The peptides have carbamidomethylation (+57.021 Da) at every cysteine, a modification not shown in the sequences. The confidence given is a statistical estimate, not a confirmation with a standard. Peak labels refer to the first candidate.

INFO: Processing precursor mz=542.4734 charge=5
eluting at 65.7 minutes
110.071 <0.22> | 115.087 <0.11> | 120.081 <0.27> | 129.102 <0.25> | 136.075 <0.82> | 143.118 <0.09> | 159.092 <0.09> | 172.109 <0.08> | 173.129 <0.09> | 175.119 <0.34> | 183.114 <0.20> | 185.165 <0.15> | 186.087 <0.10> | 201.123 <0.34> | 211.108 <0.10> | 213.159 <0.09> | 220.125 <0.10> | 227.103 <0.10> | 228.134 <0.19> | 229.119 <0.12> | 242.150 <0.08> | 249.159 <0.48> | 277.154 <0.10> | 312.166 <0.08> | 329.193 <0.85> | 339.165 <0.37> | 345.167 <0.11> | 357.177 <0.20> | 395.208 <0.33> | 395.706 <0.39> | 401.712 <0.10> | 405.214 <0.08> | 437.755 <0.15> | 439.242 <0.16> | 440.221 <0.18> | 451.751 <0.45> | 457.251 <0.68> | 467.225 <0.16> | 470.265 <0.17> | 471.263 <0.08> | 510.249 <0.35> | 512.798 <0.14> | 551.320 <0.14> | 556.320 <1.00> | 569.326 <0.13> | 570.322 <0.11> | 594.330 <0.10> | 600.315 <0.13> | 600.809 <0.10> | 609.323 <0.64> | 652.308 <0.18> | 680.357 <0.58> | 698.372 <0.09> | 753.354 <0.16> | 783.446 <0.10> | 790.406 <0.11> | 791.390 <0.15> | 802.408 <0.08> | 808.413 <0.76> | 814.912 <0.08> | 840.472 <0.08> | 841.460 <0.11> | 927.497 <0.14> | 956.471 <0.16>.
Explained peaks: 110.071 immonium H, 136.075 immonium Y, 175.119 y1, 395.208 b7++, 439.242 internal-RQGP, 451.751 b8++, 467.225 y3, 600.315 b11-H2O++, 600.809 b11-NH3++, 609.323 b11++, 652.308 y5, 753.354 y6, 802.408 b22+++, 814.912 b15++
Best match: HRQGPVNLLSDPEQGVEVTGQYER
Certainty: 90%
Runners-up: -
Elemental formula: C115H182N36O40
Calculated mass: 2707.3314 Da
Error: -0.3 ppm
Cleavages seen: 9 of 23
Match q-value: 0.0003
Protein match: Inter-alpha-trypsin inhibitor heavy chain H4 (ITIH4, Q14624)
Location: 752-775
Stretches of unproven order: H1-N7, L9-D11, P12-G15, V16-V18, G20-Q21

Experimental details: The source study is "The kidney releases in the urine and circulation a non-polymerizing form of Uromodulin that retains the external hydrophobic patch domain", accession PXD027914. The sample material stems from Homo sapiens. Immunoprecipitation with anti-THP+EHP antibody; urea denaturation, TCEP reduction, chloroacetamide alkylation, PNGase F deglycosylation, trypsin/LysC or chymotrypsin digestion, C18 cleanup; Orbitrap Fusion Lumos (CID or EThcD) or Exploris 480 with FAIMS. Recorded for this sample: material: urine; method: Orbitrap Exploris 480, FAIMS 3 compensation voltages, 180 min gradient. Proteins were digested with trypsin. Fragmentation = HCD.